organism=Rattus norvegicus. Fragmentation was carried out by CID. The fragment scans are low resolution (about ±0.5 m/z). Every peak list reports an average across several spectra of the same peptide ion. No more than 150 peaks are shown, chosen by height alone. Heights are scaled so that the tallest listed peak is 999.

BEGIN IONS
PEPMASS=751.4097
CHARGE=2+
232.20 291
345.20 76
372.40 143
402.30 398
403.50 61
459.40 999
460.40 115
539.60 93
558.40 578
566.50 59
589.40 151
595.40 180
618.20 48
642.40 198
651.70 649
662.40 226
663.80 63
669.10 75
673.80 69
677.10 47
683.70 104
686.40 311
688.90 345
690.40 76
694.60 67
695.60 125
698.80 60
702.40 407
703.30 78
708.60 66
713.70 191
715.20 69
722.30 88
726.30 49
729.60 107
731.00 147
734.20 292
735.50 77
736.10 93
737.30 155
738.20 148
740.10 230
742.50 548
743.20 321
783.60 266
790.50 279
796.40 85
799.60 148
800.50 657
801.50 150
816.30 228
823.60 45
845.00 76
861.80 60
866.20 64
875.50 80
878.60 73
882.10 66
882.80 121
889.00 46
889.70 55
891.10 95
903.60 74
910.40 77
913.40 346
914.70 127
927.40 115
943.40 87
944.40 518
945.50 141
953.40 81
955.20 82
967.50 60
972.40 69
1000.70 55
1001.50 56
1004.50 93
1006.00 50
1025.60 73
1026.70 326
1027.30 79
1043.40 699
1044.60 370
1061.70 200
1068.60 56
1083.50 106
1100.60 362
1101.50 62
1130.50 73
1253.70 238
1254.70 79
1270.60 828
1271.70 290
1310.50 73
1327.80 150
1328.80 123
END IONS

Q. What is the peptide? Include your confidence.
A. AFQELLNQVGGLGR
Match probability: 99%
Other contenders: none close

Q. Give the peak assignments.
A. 232.20 y2+; 345.20 y3+; 402.30 y4+; 459.40 y5+; 558.40 y6+; 686.40 y7+; 800.50 y8+; 913.40 y9+; 1026.70 y10+; 642.40 y12++; 589.40 b5+; 702.40 b6+; 816.30 b7+; 944.40 b8+; 1043.40 b9+; 1100.60 b10+; 1270.60 b12+; 1327.80 b13+; 927.40 b8-NH3+; 1025.60 b9-H2O+; 1083.50 b10-NH3+; 1253.70 b12-NH3+; 742.50 precursor-H2O++; 460.40 y5+ isotope; 703.30 b6+ isotope; 801.50 y8+ isotope; 945.50 b8+ isotope; 1044.60 b9+ isotope; 1101.50 b10+ isotope; 1254.70 b12-NH3+ isotope; 1271.70 b12+ isotope; 1328.80 b13+ isotope

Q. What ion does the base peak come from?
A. m/z 459.40 is due to y5+, that is, the last 5 residues (GGLGR), charge 1+.

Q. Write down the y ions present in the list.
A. y2, y3, y4, y5, y6, y7, y8, y9, y10 and y12.

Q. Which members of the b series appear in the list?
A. b5, b6, b7, b8, b9, b10, b12 and b13.

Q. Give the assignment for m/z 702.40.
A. m/z 702.40 is assigned as b6+, that is, the first 6 residues (AFQELL), charge 1+.